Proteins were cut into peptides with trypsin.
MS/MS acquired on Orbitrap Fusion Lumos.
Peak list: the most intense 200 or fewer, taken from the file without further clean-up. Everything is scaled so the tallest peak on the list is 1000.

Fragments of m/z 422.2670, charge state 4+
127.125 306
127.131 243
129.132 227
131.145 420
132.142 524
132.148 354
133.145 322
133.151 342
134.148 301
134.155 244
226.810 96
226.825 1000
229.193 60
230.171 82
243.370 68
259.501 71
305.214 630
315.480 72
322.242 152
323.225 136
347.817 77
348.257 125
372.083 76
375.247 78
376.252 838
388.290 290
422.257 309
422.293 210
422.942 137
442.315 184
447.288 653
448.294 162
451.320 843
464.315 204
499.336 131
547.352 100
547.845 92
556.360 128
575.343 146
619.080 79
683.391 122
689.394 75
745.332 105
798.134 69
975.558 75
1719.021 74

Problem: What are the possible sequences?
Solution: [TMTpro]-AAQNNK[TMTpro]K[TMTpro] [near certain, 99%]

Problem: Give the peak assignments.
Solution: {"127.125": "tag reporter", "127.131": "tag reporter", "129.132": "tag reporter", "131.145": "tag reporter", "132.142": "tag reporter", "132.148": "tag reporter", "133.145": "tag reporter", "133.151": "tag reporter", "134.148": "tag reporter", "134.155": "tag reporter", "305.214": "intact tag", "348.257": "a1+", "376.252": "b1+", "442.315": "y2++", "447.288": "b2+", "448.294": "b2+ iso1", "451.320": "y1+", "499.336": "y3++", "547.352": "a3+", "547.845": "y4-NH3++", "556.360": "y4++", "575.343": "b3+", "689.394": "b4+"}

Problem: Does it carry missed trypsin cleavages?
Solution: 1; cleavage was missed after K6.

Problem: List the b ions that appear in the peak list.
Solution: b1, b2, b3 and b4.